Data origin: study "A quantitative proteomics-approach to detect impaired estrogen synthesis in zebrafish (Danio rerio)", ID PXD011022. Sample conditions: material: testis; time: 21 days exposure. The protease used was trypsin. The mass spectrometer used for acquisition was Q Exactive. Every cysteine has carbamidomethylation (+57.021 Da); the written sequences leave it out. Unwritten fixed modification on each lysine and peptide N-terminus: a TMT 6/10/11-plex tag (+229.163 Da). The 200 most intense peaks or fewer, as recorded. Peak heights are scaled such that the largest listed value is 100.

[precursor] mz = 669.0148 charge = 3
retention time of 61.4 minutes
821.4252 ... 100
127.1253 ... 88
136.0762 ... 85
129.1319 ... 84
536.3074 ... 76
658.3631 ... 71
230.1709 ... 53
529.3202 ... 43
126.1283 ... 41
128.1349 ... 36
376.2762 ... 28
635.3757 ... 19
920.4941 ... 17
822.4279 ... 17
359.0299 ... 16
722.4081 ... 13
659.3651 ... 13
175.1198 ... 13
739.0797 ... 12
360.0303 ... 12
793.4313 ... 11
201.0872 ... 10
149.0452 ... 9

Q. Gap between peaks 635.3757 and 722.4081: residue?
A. The separation is 87.0324, consistent with serine (S) at residue mass 87.0320.

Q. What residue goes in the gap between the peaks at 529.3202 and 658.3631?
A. The interval measures 129.0429 and matches glutamate (E), residue mass 129.0426.

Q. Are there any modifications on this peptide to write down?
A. No modifications to list.

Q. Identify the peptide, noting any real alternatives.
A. ALDEYVAEYSVCK
Conf.: confident, 99%
Next best: -

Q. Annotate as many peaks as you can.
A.
821.43 b5
127.13 reporter
136.08 Y immonium
129.13 reporter
536.31 y2
658.36 b4
230.17 whole tag
529.32 b3
126.13 reporter
128.13 reporter
376.28 y1
635.38 y3
920.49 b6
822.43 b5 13C
722.41 y4
659.37 b4 13C
793.43 a5
201.09 internal AE

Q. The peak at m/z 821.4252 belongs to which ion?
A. The annotation at m/z 821.4252 is b5, which stands for the first 5 residues (ALDEY), charge 1+.

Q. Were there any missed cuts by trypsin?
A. Zero missed sites.